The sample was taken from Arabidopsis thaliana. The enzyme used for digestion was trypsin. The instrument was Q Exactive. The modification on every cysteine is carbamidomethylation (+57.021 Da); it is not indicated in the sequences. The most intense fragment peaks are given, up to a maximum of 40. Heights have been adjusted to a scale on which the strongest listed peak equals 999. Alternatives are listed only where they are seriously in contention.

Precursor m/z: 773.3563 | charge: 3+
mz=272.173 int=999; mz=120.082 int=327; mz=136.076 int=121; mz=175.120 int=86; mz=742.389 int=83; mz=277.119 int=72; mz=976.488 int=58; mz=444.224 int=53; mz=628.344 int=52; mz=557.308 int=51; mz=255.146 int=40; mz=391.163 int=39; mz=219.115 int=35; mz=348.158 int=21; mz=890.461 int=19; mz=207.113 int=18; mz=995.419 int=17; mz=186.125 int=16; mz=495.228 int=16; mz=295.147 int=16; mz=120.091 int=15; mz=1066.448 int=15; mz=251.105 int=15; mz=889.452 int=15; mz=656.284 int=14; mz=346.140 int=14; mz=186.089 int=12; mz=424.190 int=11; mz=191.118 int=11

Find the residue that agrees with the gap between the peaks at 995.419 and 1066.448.
Measured gap 71.029 versus residue mass 71.037: a match to alanine (A).

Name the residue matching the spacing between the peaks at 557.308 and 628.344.
Observed difference: 71.036. Matching residue: alanine (A). Residue mass: 71.037.

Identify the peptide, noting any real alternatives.
TGYSYFFEAFESFNALGDPR (prob. 0.99)

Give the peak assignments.
ion	m/z
y2	272.17
F immonium	120.08
Y immonium	136.08
y1	175.12
y7	742.39
internal FE	277.12
y9	976.49
y4	444.22
y6	628.34
y5	557.31
y2-NH3	255.15
b4-H2O	391.16
internal AF	219.12
internal FEA	348.16
b8	995.42
internal FFEA	495.23
internal FF	295.15
b9	1066.45
internal YS	251.11
y8	889.45
internal NA	186.09
internal FFE	424.19
internal AF-CO	191.12

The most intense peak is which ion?
m/z 272.173 is y2: the last 2 residues (PR), charge 1+.

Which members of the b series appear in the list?
b8 and b9.

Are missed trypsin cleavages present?
Missed cleavages: none.